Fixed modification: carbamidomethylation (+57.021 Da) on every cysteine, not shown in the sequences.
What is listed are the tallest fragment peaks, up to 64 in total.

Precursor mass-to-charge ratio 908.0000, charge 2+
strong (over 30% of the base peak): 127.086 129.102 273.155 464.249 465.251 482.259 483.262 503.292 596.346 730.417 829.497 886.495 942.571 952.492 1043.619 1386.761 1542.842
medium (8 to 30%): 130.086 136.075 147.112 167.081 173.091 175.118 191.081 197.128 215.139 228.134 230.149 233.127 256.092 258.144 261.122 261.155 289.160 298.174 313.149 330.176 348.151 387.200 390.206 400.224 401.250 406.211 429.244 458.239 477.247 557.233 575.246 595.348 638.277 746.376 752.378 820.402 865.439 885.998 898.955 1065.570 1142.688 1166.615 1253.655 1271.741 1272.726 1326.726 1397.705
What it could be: {"[Carbamyl]-TKGVDEVTIVNILTNR": "99%"}
Elemental formula: C77H135N23O27 | Precursor error: -2.4 ppm | Intensity explained: 37% | Bond coverage: 13 of 15 | Source protein: Annexin A2 (ANXA2, P07355) | Taxon: Homo sapiens | Order not fixed by the main ion series: T1-K2, N11-I12
Assigned peaks:
  175.12 y1
  273.16 b2
  289.16 y2
  313.15 b3-NH3
  330.18 b3
  390.21 y3
  401.25 a4
  429.24 b4
  503.29 y4
  730.42 y6
  829.50 y7
  942.57 y8
  1043.62 y9
  1142.69 y10
  1271.74 y11
  1386.76 y12
  1542.84 y14

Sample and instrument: Derived from Homo sapiens. Sample conditions: material: glioblastoma cell line cells. The fragmentation method was HCD.